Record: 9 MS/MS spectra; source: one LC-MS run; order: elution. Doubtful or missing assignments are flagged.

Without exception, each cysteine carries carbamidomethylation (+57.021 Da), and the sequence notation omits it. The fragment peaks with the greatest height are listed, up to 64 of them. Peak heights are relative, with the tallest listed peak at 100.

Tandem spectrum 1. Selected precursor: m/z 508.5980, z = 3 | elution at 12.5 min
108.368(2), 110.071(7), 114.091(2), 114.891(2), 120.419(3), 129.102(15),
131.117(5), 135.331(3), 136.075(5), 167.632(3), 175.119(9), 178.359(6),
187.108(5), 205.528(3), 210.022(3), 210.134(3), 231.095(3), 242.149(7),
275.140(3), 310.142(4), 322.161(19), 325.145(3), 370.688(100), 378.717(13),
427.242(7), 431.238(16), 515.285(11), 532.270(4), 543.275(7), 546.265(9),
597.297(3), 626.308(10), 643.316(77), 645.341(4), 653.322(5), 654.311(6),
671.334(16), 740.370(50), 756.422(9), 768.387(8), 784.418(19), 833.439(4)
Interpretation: KMKHMKPYTTMK (very weak, 25%)
Marked peaks:
108.368(2) "?", 110.071(7) "imm(H)", 114.091(2) "?", 114.891(2) "?", 120.419(3) "?", 129.102(15) "y1-H2O+",
131.117(5) "?", 135.331(3) "?", 136.075(5) "imm(Y)", 167.632(3) "?", 175.119(9) "?", 178.359(6) "?",
187.108(5) "?", 205.528(3) "?", 210.022(3) "?", 210.134(3) "?", 231.095(3) "?", 242.149(7) "?",
275.140(3) "?", 310.142(4) "?", 322.161(19) "y5++", 325.145(3) "?", 370.688(100) "y6++", 378.717(13) "?",
427.242(7) "?", 431.238(16) "?", 515.285(11) "?", 532.270(4) "?", 543.275(7) "?", 546.265(9) "?",
597.297(3) "?", 626.308(10) "?", 643.316(77) "y5+", 645.341(4) "?", 653.322(5) "?", 654.311(6) "?",
671.334(16) "?", 740.370(50) "y6+", 756.422(9) "?", 768.387(8) "?", 784.418(19) "?", 833.439(4) "?"

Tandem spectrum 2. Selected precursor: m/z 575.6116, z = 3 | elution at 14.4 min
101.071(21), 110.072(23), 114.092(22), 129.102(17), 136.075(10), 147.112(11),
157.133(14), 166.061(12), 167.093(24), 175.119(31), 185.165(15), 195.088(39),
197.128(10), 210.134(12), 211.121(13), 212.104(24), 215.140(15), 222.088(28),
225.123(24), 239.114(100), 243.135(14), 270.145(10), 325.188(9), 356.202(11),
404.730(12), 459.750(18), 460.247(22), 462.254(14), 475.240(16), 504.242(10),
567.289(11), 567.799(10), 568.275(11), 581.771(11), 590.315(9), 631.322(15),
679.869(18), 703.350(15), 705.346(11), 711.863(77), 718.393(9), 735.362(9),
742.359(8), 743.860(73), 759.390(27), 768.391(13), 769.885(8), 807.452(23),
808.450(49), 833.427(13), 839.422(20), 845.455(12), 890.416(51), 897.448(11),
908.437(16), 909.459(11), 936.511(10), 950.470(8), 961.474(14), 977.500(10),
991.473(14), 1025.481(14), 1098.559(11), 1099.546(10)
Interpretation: THPNIHQDM(ox)TLM(ox)VR (strong, 90%)
Mass error: -0.3 ppm
Explained intensity: 33%
Bonds covered: 4 of 13
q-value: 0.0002
Protein match: Mechanosensing system component YbdG (VC_0265, Q9KV91)
Residues: 338-351
Marked peaks:
101.071(21) "imm(Q)", 110.072(23) "imm(H)", 114.092(22) "?", 129.102(17) "?", 136.075(10) "?", 147.112(11) "?",
157.133(14) "?", 166.061(12) "?", 167.093(24) "?", 175.119(31) "y1+", 185.165(15) "?", 195.088(39) "?",
197.128(10) "?", 210.134(12) "?", 211.121(13) "a2+", 212.104(24) "?", 215.140(15) "?", 222.088(28) "?",
225.123(24) "?", 239.114(100) "b2+", 243.135(14) "?", 270.145(10) "?", 325.188(9) "internal PNI", 356.202(11) "?",
404.730(12) "?", 459.750(18) "?", 460.247(22) "?", 462.254(14) "?", 475.240(16) "?", 504.242(10) "y8-H2O++",
567.289(11) "?", 567.799(10) "?", 568.275(11) "?", 581.771(11) "y9++", 590.315(9) "?", 631.322(15) "?",
679.869(18) "?", 703.350(15) "?", 705.346(11) "?", 711.863(77) "y12-CH4SO++", 718.393(9) "y6-CH4SO+", 735.362(9) "?",
742.359(8) "?", 743.860(73) "y12++", 759.390(27) "?", 768.391(13) "?", 769.885(8) "?", 807.452(23) "?",
808.450(49) "?", 833.427(13) "?", 839.422(20) "?", 845.455(12) "?", 890.416(51) "?", 897.448(11) "?",
908.437(16) "?", 909.459(11) "?", 936.511(10) "?", 950.470(8) "?", 961.474(14) "y8-CH4SO+", 977.500(10) "?",
991.473(14) "?", 1025.481(14) "y8+", 1098.559(11) "?", 1099.546(10) "?"

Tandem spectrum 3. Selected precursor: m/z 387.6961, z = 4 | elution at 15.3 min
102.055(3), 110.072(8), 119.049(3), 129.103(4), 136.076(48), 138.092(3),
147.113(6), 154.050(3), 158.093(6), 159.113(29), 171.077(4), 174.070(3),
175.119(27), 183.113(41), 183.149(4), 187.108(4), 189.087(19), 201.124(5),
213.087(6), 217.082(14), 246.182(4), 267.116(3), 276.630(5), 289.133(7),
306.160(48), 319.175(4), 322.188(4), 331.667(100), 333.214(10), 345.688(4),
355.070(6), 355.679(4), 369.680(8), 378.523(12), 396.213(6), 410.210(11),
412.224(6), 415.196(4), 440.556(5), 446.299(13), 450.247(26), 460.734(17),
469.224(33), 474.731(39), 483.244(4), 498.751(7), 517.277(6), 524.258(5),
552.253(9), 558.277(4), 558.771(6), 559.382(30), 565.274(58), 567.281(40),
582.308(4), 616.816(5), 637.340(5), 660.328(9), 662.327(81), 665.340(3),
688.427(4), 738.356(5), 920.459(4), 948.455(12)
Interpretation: EVSVHREEIYMR (very strong, 99%)
Mass error: -0.6 ppm
Explained intensity: 42%
Bonds covered: 8 of 11
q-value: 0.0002
Protein match: Translational regulator CsrA (csrA, Q9KUH3)
Residues: 39-50
Marked peaks:
102.055(3) "a1+", 110.072(8) "imm(H)", 119.049(3) "?", 129.103(4) "?", 136.076(48) "imm(Y)", 138.092(3) "?",
147.113(6) "?", 154.050(3) "?", 158.093(6) "y1-NH3+", 159.113(29) "internal VS-CO", 171.077(4) "?", 174.070(3) "?",
175.119(27) "y1+", 183.113(41) "?", 183.149(4) "?", 187.108(4) "internal VS", 189.087(19) "?", 201.124(5) "a2+",
213.087(6) "?", 217.082(14) "?", 246.182(4) "?", 267.116(3) "?", 276.630(5) "?", 289.133(7) "y2-NH3+",
306.160(48) "y2+", 319.175(4) "?", 322.188(4) "?", 331.667(100) "?", 333.214(10) "?", 345.688(4) "b6-H2O++",
355.070(6) "?", 355.679(4) "?", 369.680(8) "?", 378.523(12) "y8+++", 396.213(6) "?", 410.210(11) "b7-H2O++",
412.224(6) "?", 415.196(4) "internal REE", 440.556(5) "y10+++", 446.299(13) "?", 450.247(26) "?", 460.734(17) "?",
469.224(33) "y3+", 474.731(39) "b8-H2O++", 483.244(4) "?", 498.751(7) "y7++", 517.277(6) "?", 524.258(5) "?",
552.253(9) "internal HREE", 558.277(4) "y8-H2O++", 558.771(6) "y8-NH3++", 559.382(30) "?", 565.274(58) "?", 567.281(40) "y8++",
582.308(4) "y4+", 616.816(5) "y9++", 637.340(5) "?", 660.328(9) "y10++", 662.327(81) "?", 665.340(3) "?",
688.427(4) "?", 738.356(5) "?", 920.459(4) "?", 948.455(12) "b8-H2O+"
Another precursor seems to contribute: SEILSVK, 2+, precursor 388.23. Ions: y1+ (147.113); b2+ (217.082); y2+ (246.182); y3+ (333.214); y4+ (446.299); y5+ (559.382); y6+ (688.427)

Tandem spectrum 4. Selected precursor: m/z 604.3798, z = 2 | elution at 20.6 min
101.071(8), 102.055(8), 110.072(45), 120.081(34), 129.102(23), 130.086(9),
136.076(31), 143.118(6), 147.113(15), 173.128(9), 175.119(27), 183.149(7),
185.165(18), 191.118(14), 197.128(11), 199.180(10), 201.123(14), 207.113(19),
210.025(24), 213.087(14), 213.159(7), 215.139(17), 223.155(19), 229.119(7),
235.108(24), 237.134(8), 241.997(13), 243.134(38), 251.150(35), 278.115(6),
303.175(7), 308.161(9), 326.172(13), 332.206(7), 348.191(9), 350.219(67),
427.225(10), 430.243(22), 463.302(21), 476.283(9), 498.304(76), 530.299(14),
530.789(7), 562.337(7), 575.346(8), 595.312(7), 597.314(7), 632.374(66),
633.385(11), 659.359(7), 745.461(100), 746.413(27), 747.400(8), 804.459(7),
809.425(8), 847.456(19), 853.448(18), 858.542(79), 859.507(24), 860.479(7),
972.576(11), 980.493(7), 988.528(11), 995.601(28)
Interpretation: IVHLLGVSTLR (very strong, 99%)
Mass error: +0.2 ppm
Explained intensity: 51%
Bonds covered: 6 of 10
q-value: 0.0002
Protein match: Lipopolysaccharide/O-antigen transport protein (VC_0246, Q9KVA3)
Residues: 21-31
Marked peaks:
101.071(8) "?", 102.055(8) "?", 110.072(45) "imm(H)", 120.081(34) "?", 129.102(23) "?", 130.086(9) "?",
136.076(31) "?", 143.118(6) "?", 147.113(15) "?", 173.128(9) "?", 175.119(27) "y1+", 183.149(7) "?",
185.165(18) "a2+", 191.118(14) "?", 197.128(11) "internal TL-H2O", 199.180(10) "?", 201.123(14) "?", 207.113(19) "?",
210.025(24) "?", 213.087(14) "?", 213.159(7) "b2+", 215.139(17) "internal TL", 223.155(19) "internal HL-CO", 229.119(7) "?",
235.108(24) "?", 237.134(8) "internal VH", 241.997(13) "?", 243.134(38) "?", 251.150(35) "internal HL", 278.115(6) "?",
303.175(7) "?", 308.161(9) "?", 326.172(13) "?", 332.206(7) "b3-H2O+", 348.191(9) "?", 350.219(67) "b3+",
427.225(10) "?", 430.243(22) "?", 463.302(21) "b4+", 476.283(9) "y4+", 498.304(76) "y9++", 530.299(14) "?",
530.789(7) "?", 562.337(7) "?", 575.346(8) "?", 595.312(7) "?", 597.314(7) "?", 632.374(66) "y6+",
633.385(11) "?", 659.359(7) "?", 745.461(100) "y7+", 746.413(27) "?", 747.400(8) "?", 804.459(7) "?",
809.425(8) "?", 847.456(19) "?", 853.448(18) "?", 858.542(79) "y8+", 859.507(24) "?", 860.479(7) "?",
972.576(11) "?", 980.493(7) "?", 988.528(11) "?", 995.601(28) "y9+"

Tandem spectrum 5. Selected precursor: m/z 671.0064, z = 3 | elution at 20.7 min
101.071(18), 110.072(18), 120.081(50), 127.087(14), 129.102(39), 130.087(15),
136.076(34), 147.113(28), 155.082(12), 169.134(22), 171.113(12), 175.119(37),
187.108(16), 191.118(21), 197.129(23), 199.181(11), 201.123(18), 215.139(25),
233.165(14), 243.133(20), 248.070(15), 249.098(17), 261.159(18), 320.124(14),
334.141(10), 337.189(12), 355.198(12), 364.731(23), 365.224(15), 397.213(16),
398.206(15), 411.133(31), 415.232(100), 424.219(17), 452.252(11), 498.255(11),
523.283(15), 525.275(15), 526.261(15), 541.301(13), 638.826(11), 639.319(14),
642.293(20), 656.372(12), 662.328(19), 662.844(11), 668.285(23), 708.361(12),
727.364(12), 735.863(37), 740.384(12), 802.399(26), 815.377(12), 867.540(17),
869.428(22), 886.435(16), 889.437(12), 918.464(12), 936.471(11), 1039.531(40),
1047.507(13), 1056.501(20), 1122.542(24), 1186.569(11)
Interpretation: VSPVGTPPTQEDFLQPGNK (strong, 90%)
Mass error: -4.2 ppm
Explained intensity: 40%
Bonds covered: 8 of 18
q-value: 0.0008
Protein match: Fructose-1,6-bisphosphatase class 1 (fbp, Q9KP35)
Residues: 139-157
Marked peaks:
101.071(18) "imm(Q)", 110.072(18) "?", 120.081(50) "imm(F)", 127.087(14) "?", 129.102(39) "y1-H2O+", 130.087(15) "y1-NH3+",
136.076(34) "?", 147.113(28) "y1+", 155.082(12) "?", 169.134(22) "?", 171.113(12) "?", 175.119(37) "?",
187.108(16) "b2+", 191.118(21) "?", 197.129(23) "?", 199.181(11) "?", 201.123(18) "?", 215.139(25) "?",
233.165(14) "?", 243.133(20) "?", 248.070(15) "?", 249.098(17) "?", 261.159(18) "y2+", 320.124(14) "?",
334.141(10) "?", 337.189(12) "?", 355.198(12) "internal PVGT", 364.731(23) "?", 365.224(15) "b4-H2O+", 397.213(16) "?",
398.206(15) "y4-NH3+", 411.133(31) "?", 415.232(100) "y4+", 424.219(17) "internal PPTQ", 452.252(11) "internal PVGTP", 498.255(11) "?",
523.283(15) "b6-H2O+", 525.275(15) "?", 526.261(15) "y5-NH3+", 541.301(13) "b6+", 638.826(11) "?", 639.319(14) "?",
642.293(20) "?", 656.372(12) "y6+", 662.328(19) "?", 662.844(11) "?", 668.285(23) "internal PPTQED", 708.361(12) "?",
727.364(12) "y13-NH3++", 735.863(37) "y13++", 740.384(12) "?", 802.399(26) "?", 815.377(12) "?", 867.540(17) "?",
869.428(22) "?", 886.435(16) "?", 889.437(12) "?", 918.464(12) "y8+", 936.471(11) "?", 1039.531(40) "?",
1047.507(13) "y9+", 1056.501(20) "?", 1122.542(24) "?", 1186.569(11) "?"

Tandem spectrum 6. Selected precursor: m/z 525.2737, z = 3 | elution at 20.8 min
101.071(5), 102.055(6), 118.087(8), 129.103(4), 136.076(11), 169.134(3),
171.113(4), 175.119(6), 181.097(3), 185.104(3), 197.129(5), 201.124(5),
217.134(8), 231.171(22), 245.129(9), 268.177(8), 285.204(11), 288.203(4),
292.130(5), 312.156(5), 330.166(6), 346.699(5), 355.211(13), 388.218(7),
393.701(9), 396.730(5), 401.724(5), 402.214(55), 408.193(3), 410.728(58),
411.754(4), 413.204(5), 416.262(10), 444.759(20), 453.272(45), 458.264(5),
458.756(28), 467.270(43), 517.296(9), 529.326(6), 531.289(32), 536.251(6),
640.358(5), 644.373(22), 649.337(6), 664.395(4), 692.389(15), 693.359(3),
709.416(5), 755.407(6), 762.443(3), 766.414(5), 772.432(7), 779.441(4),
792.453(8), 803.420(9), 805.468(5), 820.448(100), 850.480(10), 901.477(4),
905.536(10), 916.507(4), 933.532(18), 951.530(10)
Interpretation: ISELTEEQIDQLR (strong, 90%)
Mass error: -0.2 ppm
Explained intensity: 15%
Bonds covered: 9 of 12
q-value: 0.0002
Protein match: Small ribosomal subunit protein uS13 (rpsM, Q9KP05)
Residues: 45-57
Marked peaks:
101.071(5) "imm(Q)", 102.055(6) "imm(E)", 118.087(8) "?", 129.103(4) "?", 136.076(11) "?", 169.134(3) "?",
171.113(4) "?", 175.119(6) "y1+", 181.097(3) "?", 185.104(3) "?", 197.129(5) "?", 201.124(5) "b2+",
217.134(8) "?", 231.171(22) "?", 245.129(9) "?", 268.177(8) "?", 285.204(11) "?", 288.203(4) "y2+",
292.130(5) "?", 312.156(5) "b3-H2O+", 330.166(6) "b3+", 346.699(5) "?", 355.211(13) "?", 388.218(7) "?",
393.701(9) "?", 396.730(5) "?", 401.724(5) "?", 402.214(55) "?", 408.193(3) "?", 410.728(58) "?",
411.754(4) "?", 413.204(5) "?", 416.262(10) "y3+", 444.759(20) "?", 453.272(45) "?", 458.264(5) "?",
458.756(28) "?", 467.270(43) "?", 517.296(9) "?", 529.326(6) "?", 531.289(32) "y4+", 536.251(6) "?",
640.358(5) "?", 644.373(22) "y5+", 649.337(6) "?", 664.395(4) "?", 692.389(15) "?", 693.359(3) "?",
709.416(5) "?", 755.407(6) "y6-NH3+", 762.443(3) "?", 766.414(5) "?", 772.432(7) "y6+", 779.441(4) "?",
792.453(8) "?", 803.420(9) "?", 805.468(5) "?", 820.448(100) "?", 850.480(10) "?", 901.477(4) "y7+",
905.536(10) "?", 916.507(4) "?", 933.532(18) "?", 951.530(10) "?"

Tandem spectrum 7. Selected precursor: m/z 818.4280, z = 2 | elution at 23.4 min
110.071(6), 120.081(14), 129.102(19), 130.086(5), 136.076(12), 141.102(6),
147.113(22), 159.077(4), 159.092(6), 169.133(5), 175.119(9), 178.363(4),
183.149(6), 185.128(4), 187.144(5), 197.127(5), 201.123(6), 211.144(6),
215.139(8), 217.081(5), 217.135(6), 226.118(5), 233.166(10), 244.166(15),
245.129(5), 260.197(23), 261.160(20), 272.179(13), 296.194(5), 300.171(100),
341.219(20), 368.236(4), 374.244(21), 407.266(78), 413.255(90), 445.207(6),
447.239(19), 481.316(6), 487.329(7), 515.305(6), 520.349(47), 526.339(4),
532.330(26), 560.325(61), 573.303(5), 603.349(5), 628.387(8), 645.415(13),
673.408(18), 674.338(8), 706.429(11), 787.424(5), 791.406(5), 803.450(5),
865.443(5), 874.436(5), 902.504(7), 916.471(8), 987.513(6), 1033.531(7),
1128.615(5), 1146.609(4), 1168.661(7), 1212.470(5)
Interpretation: YTGPALELTAFMPPK (strong, 90%)
Mass error: +2.2 ppm
Explained intensity: 14%
Bonds covered: 6 of 14
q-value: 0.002
Protein match: Trimethylamine-N-oxide reductase (VC_1950, Q9KQP8)
Residues: 799-813
Marked peaks:
110.071(6) "?", 120.081(14) "imm(F)", 129.102(19) "y1-H2O+", 130.086(5) "y1-NH3+", 136.076(12) "imm(Y)", 141.102(6) "?",
147.113(22) "y1+", 159.077(4) "?", 159.092(6) "?", 169.133(5) "?", 175.119(9) "?", 178.363(4) "?",
183.149(6) "?", 185.128(4) "?", 187.144(5) "?", 197.127(5) "?", 201.123(6) "?", 211.144(6) "?",
215.139(8) "?", 217.081(5) "?", 217.135(6) "?", 226.118(5) "?", 233.166(10) "?", 244.166(15) "y2+",
245.129(5) "?", 260.197(23) "?", 261.160(20) "?", 272.179(13) "?", 296.194(5) "?", 300.171(100) "?",
341.219(20) "y3+", 368.236(4) "?", 374.244(21) "?", 407.266(78) "?", 413.255(90) "?", 445.207(6) "?",
447.239(19) "?", 481.316(6) "?", 487.329(7) "?", 515.305(6) "?", 520.349(47) "?", 526.339(4) "?",
532.330(26) "?", 560.325(61) "?", 573.303(5) "?", 603.349(5) "?", 628.387(8) "?", 645.415(13) "?",
673.408(18) "?", 674.338(8) "?", 706.429(11) "?", 787.424(5) "?", 791.406(5) "y7+", 803.450(5) "?",
865.443(5) "?", 874.436(5) "?", 902.504(7) "?", 916.471(8) "?", 987.513(6) "?", 1033.531(7) "y9+",
1128.615(5) "y10-H2O+", 1146.609(4) "y10+", 1168.661(7) "?", 1212.470(5) "?"

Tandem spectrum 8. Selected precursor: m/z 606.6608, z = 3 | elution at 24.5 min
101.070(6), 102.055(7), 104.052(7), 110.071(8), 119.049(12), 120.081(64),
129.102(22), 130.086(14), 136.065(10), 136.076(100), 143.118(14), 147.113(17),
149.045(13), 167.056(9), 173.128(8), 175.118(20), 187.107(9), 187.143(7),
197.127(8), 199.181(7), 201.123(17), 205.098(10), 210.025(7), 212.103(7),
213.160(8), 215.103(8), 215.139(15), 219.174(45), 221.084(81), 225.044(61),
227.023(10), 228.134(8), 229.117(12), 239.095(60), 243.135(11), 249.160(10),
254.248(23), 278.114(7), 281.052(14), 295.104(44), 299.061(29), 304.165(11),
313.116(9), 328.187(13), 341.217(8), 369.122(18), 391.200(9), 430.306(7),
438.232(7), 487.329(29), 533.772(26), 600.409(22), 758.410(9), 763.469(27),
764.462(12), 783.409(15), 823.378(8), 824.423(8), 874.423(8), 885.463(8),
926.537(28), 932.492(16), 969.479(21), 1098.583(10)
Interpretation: YGGLSETALYYIGGIIK (very strong, 99%)
Mass error: -0.3 ppm
Explained intensity: 27%
Bonds covered: 9 of 16
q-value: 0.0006
Protein match: Glutamine synthetase (glnAv, Q9KNJ2)
Residues: 288-304
Marked peaks:
101.070(6) "?", 102.055(7) "imm(E)", 104.052(7) "?", 110.071(8) "?", 119.049(12) "?", 120.081(64) "?",
129.102(22) "y1-H2O+", 130.086(14) "y1-NH3+", 136.065(10) "?", 136.076(100) "imm(Y)", 143.118(14) "?", 147.113(17) "y1+",
149.045(13) "?", 167.056(9) "?", 173.128(8) "?", 175.118(20) "?", 187.107(9) "?", 187.143(7) "y3++",
197.127(8) "?", 199.181(7) "?", 201.123(17) "?", 205.098(10) "?", 210.025(7) "?", 212.103(7) "?",
213.160(8) "?", 215.103(8) "?", 215.139(15) "?", 219.174(45) "?", 221.084(81) "?", 225.044(61) "?",
227.023(10) "?", 228.134(8) "internal GGL", 229.117(12) "?", 239.095(60) "?", 243.135(11) "?", 249.160(10) "?",
254.248(23) "?", 278.114(7) "b3+", 281.052(14) "?", 295.104(44) "?", 299.061(29) "?", 304.165(11) "?",
313.116(9) "?", 328.187(13) "?", 341.217(8) "internal IGGI", 369.122(18) "?", 391.200(9) "b4+", 430.306(7) "y4+",
438.232(7) "?", 487.329(29) "y5+", 533.772(26) "?", 600.409(22) "y6+", 758.410(9) "?", 763.469(27) "y7+",
764.462(12) "?", 783.409(15) "?", 823.378(8) "?", 824.423(8) "?", 874.423(8) "b9-H2O+", 885.463(8) "?",
926.537(28) "y8+", 932.492(16) "?", 969.479(21) "?", 1098.583(10) "?"

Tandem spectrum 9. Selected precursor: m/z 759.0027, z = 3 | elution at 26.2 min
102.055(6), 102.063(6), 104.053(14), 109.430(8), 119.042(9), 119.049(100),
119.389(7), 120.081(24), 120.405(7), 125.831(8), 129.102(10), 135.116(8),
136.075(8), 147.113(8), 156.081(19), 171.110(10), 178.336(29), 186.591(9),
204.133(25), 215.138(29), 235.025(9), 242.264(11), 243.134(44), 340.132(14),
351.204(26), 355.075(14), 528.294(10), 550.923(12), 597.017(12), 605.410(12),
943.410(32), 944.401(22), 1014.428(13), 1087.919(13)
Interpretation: LEIGEQMMASGNAGCNNFFGK (strong, 90%)
Mass error: -0.2 ppm
Explained intensity: 39%
Bonds covered: 6 of 20
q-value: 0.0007
Protein match: Heat shock protein HslJ (VC_1663, Q9KRH9)
Residues: 61-81
Marked peaks:
102.055(6) "imm(E)", 102.063(6) "?", 104.053(14) "imm(M)", 109.430(8) "?", 119.042(9) "?", 119.049(100) "?",
119.389(7) "?", 120.081(24) "imm(F)", 120.405(7) "?", 125.831(8) "?", 129.102(10) "y1-H2O+", 135.116(8) "?",
136.075(8) "?", 147.113(8) "y1+", 156.081(19) "?", 171.110(10) "?", 178.336(29) "?", 186.591(9) "?",
204.133(25) "y2+", 215.138(29) "a2+", 235.025(9) "?", 242.264(11) "?", 243.134(44) "b2+", 340.132(14) "?",
351.204(26) "y3+", 355.075(14) "?", 528.294(10) "?", 550.923(12) "?", 597.017(12) "?", 605.410(12) "?",
943.410(32) "y8+", 944.401(22) "?", 1014.428(13) "y9+", 1087.919(13) "?"

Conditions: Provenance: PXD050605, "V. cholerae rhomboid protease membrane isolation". This one is from Vibrio cholerae O1 biovar El Tor str. N16961. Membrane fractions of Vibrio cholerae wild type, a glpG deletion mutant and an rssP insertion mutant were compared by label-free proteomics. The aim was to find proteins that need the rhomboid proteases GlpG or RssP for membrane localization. Experimental condition: strain: N16961; material: membrane fraction; fraction: gel band 10. The proteins had been digested by trypsin. MS/MS acquired on Orbitrap Fusion Lumos.